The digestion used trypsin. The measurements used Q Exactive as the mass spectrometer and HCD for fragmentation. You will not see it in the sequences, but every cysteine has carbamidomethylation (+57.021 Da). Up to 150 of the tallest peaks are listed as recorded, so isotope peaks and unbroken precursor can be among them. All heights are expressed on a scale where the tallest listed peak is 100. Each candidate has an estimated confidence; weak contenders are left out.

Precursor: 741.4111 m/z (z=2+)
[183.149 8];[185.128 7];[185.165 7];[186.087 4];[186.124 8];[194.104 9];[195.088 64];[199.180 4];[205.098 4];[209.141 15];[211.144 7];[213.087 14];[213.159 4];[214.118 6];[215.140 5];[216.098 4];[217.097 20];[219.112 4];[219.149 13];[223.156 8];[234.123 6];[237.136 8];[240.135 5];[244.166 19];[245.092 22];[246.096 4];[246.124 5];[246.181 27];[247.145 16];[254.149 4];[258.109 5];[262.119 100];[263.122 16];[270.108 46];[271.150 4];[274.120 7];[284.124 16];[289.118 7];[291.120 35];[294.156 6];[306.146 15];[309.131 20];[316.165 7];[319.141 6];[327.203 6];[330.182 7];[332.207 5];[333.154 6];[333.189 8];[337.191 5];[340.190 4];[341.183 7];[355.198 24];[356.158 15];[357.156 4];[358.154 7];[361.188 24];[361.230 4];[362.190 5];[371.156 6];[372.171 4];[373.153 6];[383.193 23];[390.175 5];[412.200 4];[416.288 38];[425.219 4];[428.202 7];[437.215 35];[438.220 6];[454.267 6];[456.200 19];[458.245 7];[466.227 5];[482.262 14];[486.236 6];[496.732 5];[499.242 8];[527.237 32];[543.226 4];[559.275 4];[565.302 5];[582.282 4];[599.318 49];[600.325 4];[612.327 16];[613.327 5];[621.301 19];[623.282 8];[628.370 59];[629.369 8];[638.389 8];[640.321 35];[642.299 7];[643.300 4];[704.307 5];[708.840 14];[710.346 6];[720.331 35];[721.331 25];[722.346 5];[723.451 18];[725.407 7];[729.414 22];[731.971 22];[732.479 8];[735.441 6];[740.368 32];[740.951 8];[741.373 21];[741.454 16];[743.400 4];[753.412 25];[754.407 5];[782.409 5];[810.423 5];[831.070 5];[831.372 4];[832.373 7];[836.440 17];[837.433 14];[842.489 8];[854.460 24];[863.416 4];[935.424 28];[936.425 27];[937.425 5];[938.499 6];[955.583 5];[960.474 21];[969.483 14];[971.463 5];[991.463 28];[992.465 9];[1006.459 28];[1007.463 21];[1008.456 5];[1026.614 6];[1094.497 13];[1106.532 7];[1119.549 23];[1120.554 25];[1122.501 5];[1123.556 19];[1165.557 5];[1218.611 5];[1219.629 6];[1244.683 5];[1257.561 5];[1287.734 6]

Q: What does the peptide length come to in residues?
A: 14 residues long.

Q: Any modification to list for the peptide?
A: No, nothing to report.

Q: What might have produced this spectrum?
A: HGNFALLTPDGLVK (99%)

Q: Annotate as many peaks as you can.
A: {"195.088": "b2", "628.370": "y6", "270.108": "internal PDG", "416.288": "y4", "640.321": "b6", "291.120": "b3-H2O", "527.237": "b5", "246.181": "y2", "753.412": "b7", "854.460": "b8", "383.193": "internal PDGL", "729.414": "y7", "309.131": "b3", "1123.556": "b11", "456.200": "b4", "836.440": "b8-H2O", "612.327": "a6", "482.262": "internal PDGLV", "837.433": "b8-NH3", "842.489": "y8", "499.242": "a5", "629.369": "y6 isotope", "428.202": "a4", "725.407": "a7", "1106.532": "b11-NH3", "371.156": "internal TPDG", "1026.614": "y10", "1219.629": "b12-NH3", "333.154": "internal NFA", "319.141": "internal GNF", "1287.734": "y12", "955.583": "y9", "613.327": "a6 isotope", "390.175": "internal GNFA"}
Probably co-isolated: FNVLASQPADFDR (2+), giving b2 262.119, b3 361.188, y3 437.215, y5 623.282, y6 720.331, y8 935.424, y9 1006.459, y10 1119.549, y11 1218.611